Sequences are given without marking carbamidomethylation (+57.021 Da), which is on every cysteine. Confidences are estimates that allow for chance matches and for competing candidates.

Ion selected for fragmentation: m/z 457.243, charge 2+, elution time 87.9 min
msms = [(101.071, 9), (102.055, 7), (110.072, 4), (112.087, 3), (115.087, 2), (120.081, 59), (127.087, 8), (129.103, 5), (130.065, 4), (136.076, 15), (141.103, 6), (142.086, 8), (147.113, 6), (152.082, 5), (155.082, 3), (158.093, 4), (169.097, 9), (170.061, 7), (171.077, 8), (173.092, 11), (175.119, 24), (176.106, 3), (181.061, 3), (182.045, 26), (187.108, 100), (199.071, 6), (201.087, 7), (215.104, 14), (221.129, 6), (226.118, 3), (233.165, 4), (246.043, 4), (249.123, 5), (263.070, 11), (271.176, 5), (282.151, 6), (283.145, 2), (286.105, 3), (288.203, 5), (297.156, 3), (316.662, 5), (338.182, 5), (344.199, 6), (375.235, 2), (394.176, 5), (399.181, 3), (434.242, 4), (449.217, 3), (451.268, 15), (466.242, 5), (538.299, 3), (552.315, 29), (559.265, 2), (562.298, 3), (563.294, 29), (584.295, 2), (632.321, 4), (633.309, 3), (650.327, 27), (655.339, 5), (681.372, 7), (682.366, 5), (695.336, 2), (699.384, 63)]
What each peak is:
175.119 y1
288.203 y2
451.268 y3
552.315 y4
699.384 y5
215.104 b2
158.093 y1-17
271.176 y2-17
434.242 y3-17
681.372 y5-18
187.108 a2
221.129 int FT-28
249.123 int FT
112.087 immonium R-17
120.081 immonium F
136.076 immonium Y
Likeliest peptide: DVFTYLR
Probability correct: 98%
Calculated mass: 912.4705 Da
Order not fixed by the main ion series: D1-V2

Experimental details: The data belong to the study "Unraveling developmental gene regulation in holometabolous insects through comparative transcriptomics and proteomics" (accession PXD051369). organism=Bombyx mori. Sample conditions: material: whole animal; time: egg, freshly laid (white); stage: egg. Proteins were subjected to digestion with trypsin. Setup: Orbitrap Exploris 480, HCD.